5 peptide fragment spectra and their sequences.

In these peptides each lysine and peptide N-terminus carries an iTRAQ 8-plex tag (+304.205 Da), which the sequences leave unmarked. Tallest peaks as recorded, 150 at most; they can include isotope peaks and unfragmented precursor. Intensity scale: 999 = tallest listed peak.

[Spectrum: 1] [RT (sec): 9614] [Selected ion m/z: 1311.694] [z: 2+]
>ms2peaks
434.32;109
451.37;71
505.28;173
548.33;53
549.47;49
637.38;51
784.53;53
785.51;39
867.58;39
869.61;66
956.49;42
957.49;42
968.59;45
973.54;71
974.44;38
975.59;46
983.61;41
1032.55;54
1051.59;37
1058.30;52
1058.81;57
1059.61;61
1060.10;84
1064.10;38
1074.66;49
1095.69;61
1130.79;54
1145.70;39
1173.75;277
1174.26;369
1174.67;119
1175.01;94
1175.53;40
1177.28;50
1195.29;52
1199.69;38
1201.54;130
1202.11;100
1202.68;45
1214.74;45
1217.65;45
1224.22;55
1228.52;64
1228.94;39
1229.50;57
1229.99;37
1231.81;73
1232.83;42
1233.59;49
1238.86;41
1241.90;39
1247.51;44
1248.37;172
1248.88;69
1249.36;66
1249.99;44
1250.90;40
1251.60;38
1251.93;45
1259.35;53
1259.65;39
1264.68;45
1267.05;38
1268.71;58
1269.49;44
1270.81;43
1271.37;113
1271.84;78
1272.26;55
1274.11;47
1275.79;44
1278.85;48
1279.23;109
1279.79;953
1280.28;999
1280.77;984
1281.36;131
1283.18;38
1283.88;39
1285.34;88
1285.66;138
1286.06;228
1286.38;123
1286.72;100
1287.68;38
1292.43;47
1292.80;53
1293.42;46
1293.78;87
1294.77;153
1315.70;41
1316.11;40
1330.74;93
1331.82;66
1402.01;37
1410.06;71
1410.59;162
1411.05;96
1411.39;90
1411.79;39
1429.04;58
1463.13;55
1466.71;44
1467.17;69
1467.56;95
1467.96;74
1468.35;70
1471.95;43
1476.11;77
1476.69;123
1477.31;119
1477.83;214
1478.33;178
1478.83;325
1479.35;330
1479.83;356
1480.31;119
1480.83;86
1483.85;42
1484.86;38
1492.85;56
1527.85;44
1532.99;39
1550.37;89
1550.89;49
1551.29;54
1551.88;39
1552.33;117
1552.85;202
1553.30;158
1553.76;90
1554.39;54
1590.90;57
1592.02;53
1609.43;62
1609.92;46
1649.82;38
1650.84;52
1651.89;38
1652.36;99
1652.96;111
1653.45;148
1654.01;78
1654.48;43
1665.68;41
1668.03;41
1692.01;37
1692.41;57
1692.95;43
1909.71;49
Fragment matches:
451.37 y1
637.38 y3
784.53 y4
1032.55 y6
1145.70 y7
1292.80 y8
1492.85 y10
434.32 b1
505.28 b2
869.61 b6
983.61 b7
1330.74 b10
1477.83 b11
1590.90 b12
1692.01 b13
1331.82 b10 isotope
1592.02 b12 isotope
Assignment: EAPGPINFTVFLTM[+15.9949]FGEK, 90%
Mods: oxidation on M14 | Calculated mass: 2621.4025 Da | Residues the ladder does not order: P3-I6, T9-V10, G16-E17

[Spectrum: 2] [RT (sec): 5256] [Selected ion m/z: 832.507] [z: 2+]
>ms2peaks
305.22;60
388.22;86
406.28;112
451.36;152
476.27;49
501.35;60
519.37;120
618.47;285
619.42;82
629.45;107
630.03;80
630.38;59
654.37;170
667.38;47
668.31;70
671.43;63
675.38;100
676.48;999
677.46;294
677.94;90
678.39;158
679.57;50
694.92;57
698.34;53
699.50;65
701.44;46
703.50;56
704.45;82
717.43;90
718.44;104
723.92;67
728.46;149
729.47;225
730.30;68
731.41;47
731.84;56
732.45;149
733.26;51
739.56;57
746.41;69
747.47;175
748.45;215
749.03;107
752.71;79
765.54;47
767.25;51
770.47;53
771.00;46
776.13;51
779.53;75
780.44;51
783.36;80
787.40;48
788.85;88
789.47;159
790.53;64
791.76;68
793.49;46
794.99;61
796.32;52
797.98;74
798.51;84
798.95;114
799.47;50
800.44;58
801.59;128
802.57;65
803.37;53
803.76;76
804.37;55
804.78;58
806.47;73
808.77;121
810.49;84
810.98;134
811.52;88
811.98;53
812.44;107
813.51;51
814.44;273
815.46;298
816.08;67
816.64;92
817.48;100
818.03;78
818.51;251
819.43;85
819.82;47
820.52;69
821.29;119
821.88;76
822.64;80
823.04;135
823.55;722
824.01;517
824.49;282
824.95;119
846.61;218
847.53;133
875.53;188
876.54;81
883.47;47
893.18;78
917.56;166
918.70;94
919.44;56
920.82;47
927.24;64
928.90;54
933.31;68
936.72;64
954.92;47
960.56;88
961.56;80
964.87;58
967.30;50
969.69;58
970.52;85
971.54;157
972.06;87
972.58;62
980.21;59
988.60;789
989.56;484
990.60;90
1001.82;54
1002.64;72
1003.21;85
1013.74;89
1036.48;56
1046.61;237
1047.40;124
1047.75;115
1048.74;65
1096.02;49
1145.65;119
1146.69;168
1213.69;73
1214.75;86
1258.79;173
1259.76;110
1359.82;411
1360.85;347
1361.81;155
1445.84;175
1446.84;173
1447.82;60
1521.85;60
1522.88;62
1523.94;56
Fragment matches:
451.36 y1
676.48 y3
789.47 y4
846.61 y5
917.56 y6
1046.61 y7
1145.65 y8
1258.79 y9
630.03 y9^2+
406.28 b1
519.37 b2
618.47 b3
747.47 b4
818.51 b5
875.53 b6
988.60 b7
1213.69 b9
501.35 b2-H2O
729.47 b4-H2O
800.44 b5-H2O
970.52 b7-H2O
823.55 parent-H2O^2+
619.42 b3 isotope
677.46 y3 isotope
730.30 b4-H2O isotope
819.43 b5 isotope
847.53 y5 isotope
876.54 b6 isotope
918.70 y6 isotope
989.56 b7 isotope
1259.76 y9 isotope
Assignment: TLVEAGLPQK, 99%
Mods: only the fixed ones | Calculated mass: 1663.0130 Da | Residues the ladder does not order: P8-Q9

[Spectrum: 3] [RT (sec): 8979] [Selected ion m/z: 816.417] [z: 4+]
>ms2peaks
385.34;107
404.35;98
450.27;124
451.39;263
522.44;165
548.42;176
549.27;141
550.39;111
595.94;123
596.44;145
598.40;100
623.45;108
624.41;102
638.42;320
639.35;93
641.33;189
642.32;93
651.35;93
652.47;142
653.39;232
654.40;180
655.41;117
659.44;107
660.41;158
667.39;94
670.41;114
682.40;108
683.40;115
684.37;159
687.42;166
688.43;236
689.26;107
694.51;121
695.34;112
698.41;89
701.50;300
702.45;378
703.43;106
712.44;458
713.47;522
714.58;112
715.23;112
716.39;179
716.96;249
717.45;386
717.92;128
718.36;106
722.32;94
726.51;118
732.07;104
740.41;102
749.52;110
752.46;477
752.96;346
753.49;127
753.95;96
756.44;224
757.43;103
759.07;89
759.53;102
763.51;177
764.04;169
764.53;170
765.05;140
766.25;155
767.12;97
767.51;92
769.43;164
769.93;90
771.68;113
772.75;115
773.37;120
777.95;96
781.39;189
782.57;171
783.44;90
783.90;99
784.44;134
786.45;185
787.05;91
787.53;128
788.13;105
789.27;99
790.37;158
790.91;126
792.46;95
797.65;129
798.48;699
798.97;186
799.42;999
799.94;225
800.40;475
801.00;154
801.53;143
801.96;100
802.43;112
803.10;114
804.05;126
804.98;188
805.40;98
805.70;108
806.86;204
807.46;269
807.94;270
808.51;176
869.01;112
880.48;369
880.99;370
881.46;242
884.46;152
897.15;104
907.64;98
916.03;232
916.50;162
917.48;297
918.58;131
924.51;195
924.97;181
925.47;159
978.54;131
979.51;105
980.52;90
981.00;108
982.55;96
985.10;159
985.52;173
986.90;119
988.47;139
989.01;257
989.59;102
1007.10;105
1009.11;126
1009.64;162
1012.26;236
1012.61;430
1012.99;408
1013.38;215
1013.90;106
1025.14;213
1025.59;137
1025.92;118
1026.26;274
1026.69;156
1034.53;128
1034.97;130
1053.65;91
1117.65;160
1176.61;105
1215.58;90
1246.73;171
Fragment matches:
451.39 y1
522.44 y2
653.39 y3
752.46 y4
881.46 y5
978.54 y6
880.48 y13^2+
916.03 y14^2+
1009.11 y15^2+
404.35 b1
917.48 b6
1117.65 b8
1246.73 b9
918.58 b6 isotope
Assignment: VWGNVGTVEWADPIEDPDPEVMAK, 90%
Mods: only the fixed ones | Calculated mass: 3261.6477 Da | Residues the ladder does not order: W2-G6, T7-V8, D12-D18

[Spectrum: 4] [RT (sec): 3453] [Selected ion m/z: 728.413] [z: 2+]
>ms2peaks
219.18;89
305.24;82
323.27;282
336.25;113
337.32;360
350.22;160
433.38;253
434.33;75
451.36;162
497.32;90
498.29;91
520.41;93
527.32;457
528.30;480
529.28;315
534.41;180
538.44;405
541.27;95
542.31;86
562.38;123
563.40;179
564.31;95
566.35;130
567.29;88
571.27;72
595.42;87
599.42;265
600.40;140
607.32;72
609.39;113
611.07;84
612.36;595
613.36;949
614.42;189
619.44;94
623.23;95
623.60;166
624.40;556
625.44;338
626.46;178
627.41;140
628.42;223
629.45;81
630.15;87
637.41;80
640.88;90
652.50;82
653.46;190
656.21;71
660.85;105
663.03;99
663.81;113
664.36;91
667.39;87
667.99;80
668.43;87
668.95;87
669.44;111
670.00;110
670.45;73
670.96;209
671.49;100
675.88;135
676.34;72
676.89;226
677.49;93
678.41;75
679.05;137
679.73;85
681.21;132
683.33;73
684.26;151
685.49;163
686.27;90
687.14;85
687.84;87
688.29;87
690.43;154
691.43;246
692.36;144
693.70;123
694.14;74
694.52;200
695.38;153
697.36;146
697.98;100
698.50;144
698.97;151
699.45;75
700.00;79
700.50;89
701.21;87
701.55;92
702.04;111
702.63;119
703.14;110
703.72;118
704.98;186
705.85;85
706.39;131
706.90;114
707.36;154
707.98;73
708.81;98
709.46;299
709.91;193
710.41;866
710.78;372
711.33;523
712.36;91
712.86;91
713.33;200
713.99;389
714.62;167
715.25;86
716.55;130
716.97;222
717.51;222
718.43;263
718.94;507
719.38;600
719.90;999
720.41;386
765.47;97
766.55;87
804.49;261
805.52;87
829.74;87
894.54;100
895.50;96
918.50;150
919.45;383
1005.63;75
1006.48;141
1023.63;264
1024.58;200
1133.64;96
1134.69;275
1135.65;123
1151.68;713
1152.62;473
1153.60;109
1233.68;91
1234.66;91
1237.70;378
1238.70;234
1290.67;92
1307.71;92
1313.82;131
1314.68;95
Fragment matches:
451.36 y1
538.44 y2
652.50 y3
765.47 y4
894.54 y5
1023.63 y6
562.38 b2
691.43 b3
804.49 b4
918.50 b5
534.41 a2
433.38 b1 or y1-H2O
719.38 parent-H2O^2+
692.36 b3 isotope
805.52 b4 isotope
1024.58 y6 isotope
Assignment: QEELNSK, 90%
Mods: only the fixed ones | Calculated mass: 1454.8190 Da | Protein: Myosin light chain 3 (Myl3, P16409) | Residues the ladder does not order: none

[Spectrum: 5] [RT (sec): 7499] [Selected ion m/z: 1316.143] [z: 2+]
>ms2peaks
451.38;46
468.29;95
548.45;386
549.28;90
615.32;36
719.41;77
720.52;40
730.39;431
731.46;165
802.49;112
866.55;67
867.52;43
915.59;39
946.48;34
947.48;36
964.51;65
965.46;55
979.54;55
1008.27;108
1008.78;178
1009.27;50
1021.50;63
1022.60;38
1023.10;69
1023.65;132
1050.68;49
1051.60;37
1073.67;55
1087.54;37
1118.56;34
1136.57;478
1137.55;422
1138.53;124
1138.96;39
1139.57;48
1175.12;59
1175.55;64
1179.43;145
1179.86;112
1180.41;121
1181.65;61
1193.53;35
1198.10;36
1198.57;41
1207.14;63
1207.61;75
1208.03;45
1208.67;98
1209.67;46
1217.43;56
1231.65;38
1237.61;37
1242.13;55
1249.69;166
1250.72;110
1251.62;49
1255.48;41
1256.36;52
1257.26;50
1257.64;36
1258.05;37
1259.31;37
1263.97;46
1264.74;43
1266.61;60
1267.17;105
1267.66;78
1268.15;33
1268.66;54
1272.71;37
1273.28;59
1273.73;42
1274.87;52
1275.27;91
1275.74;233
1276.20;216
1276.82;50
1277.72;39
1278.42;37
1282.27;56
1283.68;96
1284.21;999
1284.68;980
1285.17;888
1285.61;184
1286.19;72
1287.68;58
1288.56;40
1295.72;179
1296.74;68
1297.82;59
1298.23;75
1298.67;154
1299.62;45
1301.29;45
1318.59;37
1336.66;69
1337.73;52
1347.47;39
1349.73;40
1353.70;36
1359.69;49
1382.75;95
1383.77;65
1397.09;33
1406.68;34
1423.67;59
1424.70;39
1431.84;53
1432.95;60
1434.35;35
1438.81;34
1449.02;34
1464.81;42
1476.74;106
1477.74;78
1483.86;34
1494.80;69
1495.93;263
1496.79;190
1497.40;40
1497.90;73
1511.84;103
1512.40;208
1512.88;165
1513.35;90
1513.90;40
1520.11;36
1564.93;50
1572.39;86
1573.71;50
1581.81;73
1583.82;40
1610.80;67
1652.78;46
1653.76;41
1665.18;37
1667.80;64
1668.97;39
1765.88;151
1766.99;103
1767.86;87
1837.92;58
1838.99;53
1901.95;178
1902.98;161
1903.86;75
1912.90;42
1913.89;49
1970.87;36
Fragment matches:
451.38 y1
548.45 y2
719.41 y4
866.55 y5
979.54 y6
1050.68 y7
1208.67 y9
1295.72 y10
1382.75 y11
1495.93 y12
1610.80 y13
1667.80 y14
1901.95 y16
468.29 b1
615.32 b2
730.39 b3
964.51 b5
1021.50 b6
1136.57 b7
1249.69 b8
1336.66 b9
1423.67 b10
1494.80 b11
1581.81 b12
1652.78 b13
1765.88 b14
1912.90 b15
946.48 b5-H2O
1118.56 b7-H2O
1231.65 b8-H2O
1318.59 b9-H2O
1476.74 b11-H2O
549.28 y2 isotope
720.52 y4 isotope
731.46 b3 isotope
867.52 y5 isotope
1022.60 b6 isotope
1051.60 y7 isotope
1209.67 y9 isotope
1250.72 b8 isotope
1296.74 y10 isotope
1337.73 b9 isotope
1383.77 y11 isotope
1424.70 b10 isotope
1496.79 y12 isotope
1653.76 b13 isotope
1668.97 y14 isotope
1766.99 b14 isotope
1902.98 y16 isotope
1913.89 b15 isotope
Assignment: YFDSFGDLSSASAIM[+15.9949]GNPK, 99%
Mods: oxidation on M15 | Calculated mass: 2630.3148 Da | Residues the ladder does not order: S4-F5, G16-N17

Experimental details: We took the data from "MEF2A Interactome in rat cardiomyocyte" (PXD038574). Species sampled: Rattus norvegicus. Digestion was done with trypsin. MS/MS on Orbitrap Fusion, fragmentation by CID. Fragments were measured at unit resolution, so match them within 0.5 m/z.